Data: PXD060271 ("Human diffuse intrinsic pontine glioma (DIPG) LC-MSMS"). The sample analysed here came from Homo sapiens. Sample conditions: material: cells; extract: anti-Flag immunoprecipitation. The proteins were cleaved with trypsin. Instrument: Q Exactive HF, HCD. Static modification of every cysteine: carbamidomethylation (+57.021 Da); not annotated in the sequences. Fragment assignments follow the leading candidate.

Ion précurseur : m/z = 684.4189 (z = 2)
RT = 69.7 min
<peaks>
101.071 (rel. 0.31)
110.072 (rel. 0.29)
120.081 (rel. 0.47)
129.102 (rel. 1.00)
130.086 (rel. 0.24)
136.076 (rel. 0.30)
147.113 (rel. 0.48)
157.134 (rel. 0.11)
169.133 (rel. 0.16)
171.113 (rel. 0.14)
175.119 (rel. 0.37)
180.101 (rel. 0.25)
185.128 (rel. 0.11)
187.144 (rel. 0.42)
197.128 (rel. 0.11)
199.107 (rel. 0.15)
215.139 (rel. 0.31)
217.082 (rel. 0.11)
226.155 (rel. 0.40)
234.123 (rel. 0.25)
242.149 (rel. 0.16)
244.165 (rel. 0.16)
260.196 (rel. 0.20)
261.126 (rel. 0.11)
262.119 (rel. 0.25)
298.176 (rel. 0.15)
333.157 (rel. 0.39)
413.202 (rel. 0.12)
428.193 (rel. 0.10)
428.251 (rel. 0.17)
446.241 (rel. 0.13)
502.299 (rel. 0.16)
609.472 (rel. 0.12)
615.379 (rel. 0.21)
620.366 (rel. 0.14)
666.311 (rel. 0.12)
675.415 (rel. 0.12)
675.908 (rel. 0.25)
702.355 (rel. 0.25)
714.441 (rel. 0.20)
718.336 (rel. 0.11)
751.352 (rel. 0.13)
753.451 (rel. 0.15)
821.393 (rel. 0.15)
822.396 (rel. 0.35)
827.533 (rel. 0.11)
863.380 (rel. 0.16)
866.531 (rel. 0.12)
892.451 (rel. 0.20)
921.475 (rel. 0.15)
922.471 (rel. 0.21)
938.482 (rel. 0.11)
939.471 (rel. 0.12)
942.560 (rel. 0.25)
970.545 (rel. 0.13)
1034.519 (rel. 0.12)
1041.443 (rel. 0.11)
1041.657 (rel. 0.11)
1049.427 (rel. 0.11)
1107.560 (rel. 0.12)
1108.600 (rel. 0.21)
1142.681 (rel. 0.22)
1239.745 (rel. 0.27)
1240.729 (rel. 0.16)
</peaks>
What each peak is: 147.11 -> y1 | 260.20 -> y2 | 502.30 -> y4 | 615.38 -> y5 | 714.44 -> y6 | 827.53 -> y7 | 942.56 -> y8 | 1142.68 -> y10 | 1239.75 -> y11 | 620.37 -> y11^2 | 226.16 -> b2 | 753.45 -> b7 | 866.53 -> b8 | 129.10 -> y1-H2O | 130.09 -> y1-NH3 | 675.42 -> prec-H2O^2 | 675.91 -> prec-NH3^2 | 298.18 -> internal PTV | 413.20 -> internal PTVD | 101.07 -> imm. Q
Candidates, best first:
* KPTVDLVINQLK | 99%
Modified residues: none; Elemental formula: C62H110N16O18; Calculated mass: 1366.8184 Da; Precursor mass error: +3.5 ppm; Explained intensity: 38%; From protein: Sacsin (SACS, Q9NZJ4); Species: Homo sapiens; Order not shown by the fragments: T3-V4, N9-Q10